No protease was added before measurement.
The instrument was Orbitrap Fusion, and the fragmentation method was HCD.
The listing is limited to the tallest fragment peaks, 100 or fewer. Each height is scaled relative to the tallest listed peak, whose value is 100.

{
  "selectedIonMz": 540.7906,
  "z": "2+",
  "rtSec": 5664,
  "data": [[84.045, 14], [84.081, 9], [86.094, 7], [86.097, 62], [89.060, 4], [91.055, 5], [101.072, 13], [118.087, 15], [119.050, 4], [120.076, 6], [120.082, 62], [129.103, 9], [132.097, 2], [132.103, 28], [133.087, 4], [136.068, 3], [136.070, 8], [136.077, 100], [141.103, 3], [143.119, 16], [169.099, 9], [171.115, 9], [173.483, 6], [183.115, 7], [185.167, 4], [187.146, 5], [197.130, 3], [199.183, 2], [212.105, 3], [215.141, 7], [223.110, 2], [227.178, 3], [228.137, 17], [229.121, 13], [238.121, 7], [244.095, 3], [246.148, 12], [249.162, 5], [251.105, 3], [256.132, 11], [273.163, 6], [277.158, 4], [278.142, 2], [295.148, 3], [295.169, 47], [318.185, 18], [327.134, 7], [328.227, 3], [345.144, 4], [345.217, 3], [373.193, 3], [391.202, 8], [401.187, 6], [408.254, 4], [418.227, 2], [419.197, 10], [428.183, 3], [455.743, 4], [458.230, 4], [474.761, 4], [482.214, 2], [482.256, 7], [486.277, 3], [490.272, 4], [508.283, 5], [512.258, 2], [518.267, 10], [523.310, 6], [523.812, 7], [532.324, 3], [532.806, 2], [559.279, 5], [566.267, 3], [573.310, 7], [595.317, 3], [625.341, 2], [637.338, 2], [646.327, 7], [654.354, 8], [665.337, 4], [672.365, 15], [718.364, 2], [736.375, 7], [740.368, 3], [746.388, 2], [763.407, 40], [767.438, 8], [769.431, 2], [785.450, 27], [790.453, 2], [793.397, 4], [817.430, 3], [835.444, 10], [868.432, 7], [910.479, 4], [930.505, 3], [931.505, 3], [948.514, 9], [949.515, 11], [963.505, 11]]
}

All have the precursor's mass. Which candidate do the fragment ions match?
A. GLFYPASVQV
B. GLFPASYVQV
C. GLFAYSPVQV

B, that is, GLFPASYVQV. b and y ion matches: 10 for A, 14 for B and 10 for C.

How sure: 0.85
Alternatives: GIFPASYVQV 0.10
Fragment assignments, taking the likeliest candidate: 118.09 is y1 | 246.15 is y2 | 345.22 is y3 | 508.28 is y4 | 595.32 is y5 | 763.41 is y7 | 910.48 is y8 | 171.12 is b2 | 318.19 is b3 | 486.28 is b5 | 573.31 is b6 | 736.38 is b7 | 835.44 is b8 | 963.51 is b9 | 228.14 is y2-H2O | 229.12 is y2-NH3 | 490.27 is y4-H2O | 718.36 is b7-H2O | 817.43 is b8-H2O | 143.12 is a2 | 141.10 is int. PA-CO | 169.10 is int. PA | 223.11 is int. SY-CO | 238.12 is int. PAS-H2O | 251.11 is int. SY | 256.13 is int. PAS | 391.20 is int. YVQ | 419.20 is int. PASY | 518.27 is int. PASYV | 646.33 is int. PASYVQ | 84.05 is immonium Q-NH3 | 86.10 is immonium L/I | 101.07 is immonium Q | 120.08 is immonium F | 136.08 is immonium Y